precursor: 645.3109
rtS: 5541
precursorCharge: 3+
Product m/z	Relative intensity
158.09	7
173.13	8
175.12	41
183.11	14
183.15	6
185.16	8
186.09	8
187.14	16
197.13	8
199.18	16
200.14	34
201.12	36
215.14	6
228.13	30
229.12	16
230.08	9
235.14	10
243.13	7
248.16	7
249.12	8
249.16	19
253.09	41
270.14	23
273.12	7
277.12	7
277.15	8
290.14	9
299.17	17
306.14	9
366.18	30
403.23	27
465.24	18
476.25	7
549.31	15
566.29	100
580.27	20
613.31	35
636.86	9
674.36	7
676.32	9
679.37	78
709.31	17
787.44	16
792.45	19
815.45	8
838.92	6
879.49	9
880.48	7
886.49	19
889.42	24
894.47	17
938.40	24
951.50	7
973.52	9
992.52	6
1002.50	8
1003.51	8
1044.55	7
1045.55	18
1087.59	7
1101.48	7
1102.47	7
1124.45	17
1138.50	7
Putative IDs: {"DHLVDESDGSSLIYIDR": "near certain"}
Mods: none
Chemical formula: C82H128N22O32
Error: +2.3 ppm
Matched intensity: 54%
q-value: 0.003
Precursor neutral mass: 1932.911 Da
Residues whose order the peaks leave open: D1-H2, S7-S10
Peak labels:
158.09,y_1-NH3
173.13,internal SL-CO
175.12,y_1
183.11,internal SL-H2O
201.12,internal SL
229.12,internal ID
249.16,internal IY-CO
253.09,b_2
273.12,y_2-NH3
277.15,internal IY
290.14,y_2
366.18,b_3
403.23,y_3
465.24,b_4
566.29,y_4
580.27,b_5
613.31,y_11++
679.37,y_5
709.31,b_6
792.45,y_6
879.49,y_7
1124.45,b_11-H2O

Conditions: Proteolysis: trypsin. Tandem mass spectra were obtained on Q Exactive.